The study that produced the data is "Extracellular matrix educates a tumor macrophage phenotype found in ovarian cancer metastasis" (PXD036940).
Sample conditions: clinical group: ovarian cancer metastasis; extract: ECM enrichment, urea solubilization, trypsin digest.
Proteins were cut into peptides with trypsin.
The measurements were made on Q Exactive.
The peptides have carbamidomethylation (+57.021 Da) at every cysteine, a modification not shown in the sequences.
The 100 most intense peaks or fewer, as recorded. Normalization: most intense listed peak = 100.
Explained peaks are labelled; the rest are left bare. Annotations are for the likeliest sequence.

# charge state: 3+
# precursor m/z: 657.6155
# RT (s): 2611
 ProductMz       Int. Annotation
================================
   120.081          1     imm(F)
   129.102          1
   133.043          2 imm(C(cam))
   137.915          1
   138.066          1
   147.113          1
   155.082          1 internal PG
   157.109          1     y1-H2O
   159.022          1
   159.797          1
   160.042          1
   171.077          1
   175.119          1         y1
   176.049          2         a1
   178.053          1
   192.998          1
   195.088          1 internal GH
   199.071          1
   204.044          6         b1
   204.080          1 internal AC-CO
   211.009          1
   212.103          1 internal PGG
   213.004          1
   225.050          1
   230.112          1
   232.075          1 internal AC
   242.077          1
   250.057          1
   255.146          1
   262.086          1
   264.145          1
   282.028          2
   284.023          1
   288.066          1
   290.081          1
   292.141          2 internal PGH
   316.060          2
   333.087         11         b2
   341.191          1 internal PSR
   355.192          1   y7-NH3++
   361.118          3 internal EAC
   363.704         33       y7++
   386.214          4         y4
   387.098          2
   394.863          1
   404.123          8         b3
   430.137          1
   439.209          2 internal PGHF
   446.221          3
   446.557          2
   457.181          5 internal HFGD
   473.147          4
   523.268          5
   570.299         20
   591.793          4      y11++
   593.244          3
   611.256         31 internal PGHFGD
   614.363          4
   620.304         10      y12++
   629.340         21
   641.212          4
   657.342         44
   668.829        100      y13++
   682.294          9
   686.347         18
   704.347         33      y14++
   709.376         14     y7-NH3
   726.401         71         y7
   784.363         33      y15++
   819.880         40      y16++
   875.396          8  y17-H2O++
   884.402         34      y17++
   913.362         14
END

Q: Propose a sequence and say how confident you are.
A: (+43.01)-CEACAPGHFGDPSRPGGR
Confidence: good, 90%